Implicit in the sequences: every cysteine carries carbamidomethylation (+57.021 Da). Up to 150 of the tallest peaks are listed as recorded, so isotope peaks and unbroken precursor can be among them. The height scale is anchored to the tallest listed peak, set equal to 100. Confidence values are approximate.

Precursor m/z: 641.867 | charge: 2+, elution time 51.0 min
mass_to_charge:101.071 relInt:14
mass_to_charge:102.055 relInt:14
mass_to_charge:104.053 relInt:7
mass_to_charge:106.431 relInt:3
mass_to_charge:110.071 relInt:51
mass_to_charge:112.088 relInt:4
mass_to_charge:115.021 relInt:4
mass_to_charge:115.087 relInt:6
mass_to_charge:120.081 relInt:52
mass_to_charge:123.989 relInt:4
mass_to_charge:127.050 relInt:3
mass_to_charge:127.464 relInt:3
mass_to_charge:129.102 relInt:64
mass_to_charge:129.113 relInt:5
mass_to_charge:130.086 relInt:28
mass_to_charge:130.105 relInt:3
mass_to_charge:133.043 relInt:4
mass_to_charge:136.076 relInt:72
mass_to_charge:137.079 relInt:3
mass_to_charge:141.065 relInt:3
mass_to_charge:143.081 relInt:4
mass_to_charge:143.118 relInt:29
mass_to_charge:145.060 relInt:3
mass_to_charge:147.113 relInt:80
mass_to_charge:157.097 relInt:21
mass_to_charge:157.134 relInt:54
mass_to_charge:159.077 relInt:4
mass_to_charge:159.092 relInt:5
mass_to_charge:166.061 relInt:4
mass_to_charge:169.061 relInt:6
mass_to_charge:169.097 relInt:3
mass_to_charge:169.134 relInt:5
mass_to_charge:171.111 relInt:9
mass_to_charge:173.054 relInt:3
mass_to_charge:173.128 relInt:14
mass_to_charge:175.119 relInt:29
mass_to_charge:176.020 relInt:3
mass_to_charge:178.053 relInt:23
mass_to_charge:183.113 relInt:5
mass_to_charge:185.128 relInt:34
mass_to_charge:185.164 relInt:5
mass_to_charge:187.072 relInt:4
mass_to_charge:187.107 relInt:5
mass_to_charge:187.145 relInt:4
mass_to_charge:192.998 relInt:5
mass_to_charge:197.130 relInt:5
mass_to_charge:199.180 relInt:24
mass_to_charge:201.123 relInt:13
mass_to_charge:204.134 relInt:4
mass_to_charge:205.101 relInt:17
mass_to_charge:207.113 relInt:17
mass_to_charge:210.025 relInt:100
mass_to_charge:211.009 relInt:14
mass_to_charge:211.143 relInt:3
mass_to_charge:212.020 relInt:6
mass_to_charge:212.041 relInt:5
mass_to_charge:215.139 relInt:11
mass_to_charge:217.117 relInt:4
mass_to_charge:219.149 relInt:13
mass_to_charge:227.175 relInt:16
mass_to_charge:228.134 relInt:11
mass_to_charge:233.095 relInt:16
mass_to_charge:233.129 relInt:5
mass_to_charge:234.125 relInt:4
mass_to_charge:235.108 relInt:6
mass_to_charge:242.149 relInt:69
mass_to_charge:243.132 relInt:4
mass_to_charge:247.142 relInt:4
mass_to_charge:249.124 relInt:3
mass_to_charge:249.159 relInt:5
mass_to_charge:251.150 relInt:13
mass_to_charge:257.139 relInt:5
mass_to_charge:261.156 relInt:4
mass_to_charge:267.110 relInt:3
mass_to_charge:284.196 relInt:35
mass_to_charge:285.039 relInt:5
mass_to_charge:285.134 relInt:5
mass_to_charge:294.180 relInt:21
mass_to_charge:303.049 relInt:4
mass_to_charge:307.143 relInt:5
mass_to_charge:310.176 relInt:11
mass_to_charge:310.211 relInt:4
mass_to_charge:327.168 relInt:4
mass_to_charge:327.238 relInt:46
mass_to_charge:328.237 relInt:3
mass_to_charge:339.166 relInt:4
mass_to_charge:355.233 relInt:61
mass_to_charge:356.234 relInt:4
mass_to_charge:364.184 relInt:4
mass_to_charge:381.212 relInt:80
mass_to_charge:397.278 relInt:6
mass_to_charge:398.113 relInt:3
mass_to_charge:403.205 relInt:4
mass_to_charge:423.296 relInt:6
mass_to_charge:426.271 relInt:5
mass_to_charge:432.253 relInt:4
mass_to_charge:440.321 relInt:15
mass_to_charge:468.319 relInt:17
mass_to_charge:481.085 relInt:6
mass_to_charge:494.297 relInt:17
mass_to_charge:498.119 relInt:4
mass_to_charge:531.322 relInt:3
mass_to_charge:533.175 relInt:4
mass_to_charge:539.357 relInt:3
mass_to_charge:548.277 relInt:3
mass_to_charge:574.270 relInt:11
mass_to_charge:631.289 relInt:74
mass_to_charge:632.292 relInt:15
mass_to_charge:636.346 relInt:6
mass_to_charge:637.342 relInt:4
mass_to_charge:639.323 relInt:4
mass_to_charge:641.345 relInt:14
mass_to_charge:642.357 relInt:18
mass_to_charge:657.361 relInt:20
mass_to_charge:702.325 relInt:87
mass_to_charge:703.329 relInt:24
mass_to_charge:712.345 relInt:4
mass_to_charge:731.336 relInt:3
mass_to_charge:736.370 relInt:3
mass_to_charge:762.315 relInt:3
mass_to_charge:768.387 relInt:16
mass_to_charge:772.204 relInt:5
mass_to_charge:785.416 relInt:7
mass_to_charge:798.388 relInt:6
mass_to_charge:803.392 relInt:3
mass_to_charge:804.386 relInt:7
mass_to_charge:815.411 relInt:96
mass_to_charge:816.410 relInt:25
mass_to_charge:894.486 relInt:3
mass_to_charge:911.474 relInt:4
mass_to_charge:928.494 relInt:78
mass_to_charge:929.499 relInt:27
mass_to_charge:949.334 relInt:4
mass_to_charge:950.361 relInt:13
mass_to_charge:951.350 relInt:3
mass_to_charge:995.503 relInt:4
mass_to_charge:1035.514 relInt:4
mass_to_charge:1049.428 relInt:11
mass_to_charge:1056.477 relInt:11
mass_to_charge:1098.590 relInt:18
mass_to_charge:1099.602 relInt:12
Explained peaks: 112.088 is immonium R-17, 129.113 is immonium R, 157.134 is a2, 175.119 is y1, 185.128 is b2, 242.149 is b3, 284.196 is internal IGI, 327.238 is a4, 355.233 is b4, 356.234 is b4 13C, 397.278 is internal IGII, 403.205 is y3, 440.321 is a5, 468.319 is b5, 574.270 is y5, 631.289 is y6, 632.292 is y6 13C, 702.325 is y7, 703.329 is y7 13C, 798.388 is y8-17, 815.411 is y8, 816.410 is y8 13C, 911.474 is y9-17, 928.494 is y9, 929.499 is y9 13C, 1098.590 is y11, 1099.602 is y11 13C
Hits: {"AIGIILAGGNNNR": 0.99}
Modifications: none | Intensity explained: 40% | Observed mass: 1281.719 Da

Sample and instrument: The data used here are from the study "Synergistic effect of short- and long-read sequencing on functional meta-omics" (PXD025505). Recorded for this sample: organism: human gut metagenome; material: feces; clinical group: healthy; extract: protein fraction from sequential DNA/RNA/protein extraction, in-gel tryptic digest. For digestion, trypsin was used. Note that the instrument was Q Exactive HF.